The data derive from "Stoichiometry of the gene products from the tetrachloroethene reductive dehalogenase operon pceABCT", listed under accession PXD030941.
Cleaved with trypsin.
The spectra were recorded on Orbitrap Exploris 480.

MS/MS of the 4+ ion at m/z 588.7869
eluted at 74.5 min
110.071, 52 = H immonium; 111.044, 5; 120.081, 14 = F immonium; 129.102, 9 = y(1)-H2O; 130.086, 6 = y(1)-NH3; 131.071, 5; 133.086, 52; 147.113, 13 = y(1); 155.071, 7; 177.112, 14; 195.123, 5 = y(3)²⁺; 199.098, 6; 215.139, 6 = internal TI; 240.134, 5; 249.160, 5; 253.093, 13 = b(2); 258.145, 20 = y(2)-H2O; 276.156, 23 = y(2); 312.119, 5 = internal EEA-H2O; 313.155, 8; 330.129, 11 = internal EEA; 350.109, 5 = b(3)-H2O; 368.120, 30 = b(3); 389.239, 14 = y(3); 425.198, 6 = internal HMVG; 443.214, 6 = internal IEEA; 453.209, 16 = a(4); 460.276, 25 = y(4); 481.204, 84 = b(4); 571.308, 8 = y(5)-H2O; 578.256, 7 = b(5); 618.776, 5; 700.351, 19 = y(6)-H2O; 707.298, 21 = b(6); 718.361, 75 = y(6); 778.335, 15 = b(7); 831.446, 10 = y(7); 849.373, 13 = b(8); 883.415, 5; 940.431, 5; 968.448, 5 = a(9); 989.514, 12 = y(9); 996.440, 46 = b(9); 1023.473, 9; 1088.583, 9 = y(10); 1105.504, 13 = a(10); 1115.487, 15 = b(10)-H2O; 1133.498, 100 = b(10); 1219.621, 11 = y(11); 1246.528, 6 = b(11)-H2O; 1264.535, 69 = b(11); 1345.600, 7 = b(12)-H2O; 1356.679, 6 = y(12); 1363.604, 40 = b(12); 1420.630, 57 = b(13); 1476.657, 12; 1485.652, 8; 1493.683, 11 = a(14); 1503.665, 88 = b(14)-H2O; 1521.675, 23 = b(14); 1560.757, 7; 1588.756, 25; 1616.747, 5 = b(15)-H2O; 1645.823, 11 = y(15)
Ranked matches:
1) HDN[Deamidated]LPEAAFHMVGTIEEAIEK (confidence 99%)
Modified residues: deamidation on N3 | Molecular formula: C103H158N26O35S | Mass error: +3.5 ppm | Backbone bonds with an ion: 18 of 20 | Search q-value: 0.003